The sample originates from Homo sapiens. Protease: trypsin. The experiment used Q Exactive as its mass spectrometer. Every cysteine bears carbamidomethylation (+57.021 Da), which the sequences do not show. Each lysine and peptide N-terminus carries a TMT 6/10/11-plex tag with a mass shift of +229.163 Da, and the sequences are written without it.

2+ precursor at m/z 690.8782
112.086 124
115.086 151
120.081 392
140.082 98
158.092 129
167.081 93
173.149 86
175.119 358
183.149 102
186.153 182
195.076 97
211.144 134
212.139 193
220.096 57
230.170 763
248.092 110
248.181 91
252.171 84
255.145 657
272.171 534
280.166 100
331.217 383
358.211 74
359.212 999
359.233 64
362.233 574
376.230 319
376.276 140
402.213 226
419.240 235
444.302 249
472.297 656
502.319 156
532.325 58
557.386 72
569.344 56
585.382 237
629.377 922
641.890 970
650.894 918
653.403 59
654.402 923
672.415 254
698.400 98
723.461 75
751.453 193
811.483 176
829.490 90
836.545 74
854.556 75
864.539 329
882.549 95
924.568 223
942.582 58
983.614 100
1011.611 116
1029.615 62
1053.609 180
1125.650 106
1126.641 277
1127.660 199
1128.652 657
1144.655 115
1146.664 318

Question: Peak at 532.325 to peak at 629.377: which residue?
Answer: Measured gap 97.052 versus residue mass 97.053: a match to proline (P).

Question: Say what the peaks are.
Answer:
  112.086 Imm-R-NH3
  120.081 Imm-F
  158.092 y1-NH3
  175.119 y1
  183.149 int(PL-CO)
  211.144 int(PL)
  230.170 intact tag
  255.145 y2-NH3
  272.171 y2
  331.217 a1
  358.211 int(PLF)
  359.212 b1
  402.213 y3-NH3
  419.240 y3
  444.302 a2
  472.297 b2
  532.325 y4
  557.386 a3
  585.382 b3
  629.377 y5
  641.890 prec-H3PO4++
  654.402 b4-H3PO4
  698.400 y6-H3PO4
  751.453 b5-H3PO4
  811.483 y7-H3PO4
  864.539 b6-H3PO4
  924.568 y8-H3PO4
  1011.611 b7-H3PO4

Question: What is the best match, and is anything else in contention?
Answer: EILS(ph)PLFPR [high, 99%]

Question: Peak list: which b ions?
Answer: b1, b2 and b3.

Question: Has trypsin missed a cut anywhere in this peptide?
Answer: No site was missed.

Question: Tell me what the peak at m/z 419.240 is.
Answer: The m/z 419.240 peak is y3, meaning the last 3 residues (FPR), charge 1+.

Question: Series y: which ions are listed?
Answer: y1, y2, y3, y4 and y5.